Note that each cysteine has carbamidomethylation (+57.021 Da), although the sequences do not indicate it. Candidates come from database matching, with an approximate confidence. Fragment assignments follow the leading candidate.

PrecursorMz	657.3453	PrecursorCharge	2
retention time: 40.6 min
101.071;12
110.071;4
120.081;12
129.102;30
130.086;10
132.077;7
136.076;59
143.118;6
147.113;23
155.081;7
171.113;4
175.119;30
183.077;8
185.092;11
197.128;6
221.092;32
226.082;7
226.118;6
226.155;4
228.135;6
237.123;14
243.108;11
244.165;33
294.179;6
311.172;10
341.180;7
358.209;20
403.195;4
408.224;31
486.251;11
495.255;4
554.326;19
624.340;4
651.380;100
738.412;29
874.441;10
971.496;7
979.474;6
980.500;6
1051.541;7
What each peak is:
- 101.071: imm. Q
- 129.102: y1-H2O
- 130.086: y1-NH3
- 136.076: imm. Y
- 143.118: internal GL-CO
- 147.113: y1
- 171.113: internal GL
- 185.092: internal SP
- 197.128: internal PV
- 221.092: b2
- 226.155: y2-H2O
- 228.135: internal LN
- 243.108: internal NQ
- 244.165: y2
- 294.179: internal PPV
- 311.172: internal PVN
- 341.180: y3-NH3
- 358.209: y3
- 408.224: internal PPVN
- 554.326: y5
- 651.380: y6
- 738.412: y7
Ranking:
1. YGLNQSPPVNPK 99%
Elemental formula: C59H92N16O18
Calculated mass: 1312.6776 Da
Intensity explained: 75%
Precursor neutral mass: 1312.676 Da

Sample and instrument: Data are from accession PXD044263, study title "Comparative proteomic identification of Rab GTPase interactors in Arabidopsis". The sample was obtained from Arabidopsis thaliana. Conditions of this sample: strain: Col-0; material: roots; treatment: naphthyl acetic acid; dose: 5 µM; time: 3 days after treatment (17 days growth); medium: 0.3x Murashige and Skoog, 1% sucrose, liquid; extract: anti-GFP co-immunoprecipitation of crosslinked microsomes. Digestion enzyme: trypsin. Mass spectrometer used: Q Exactive.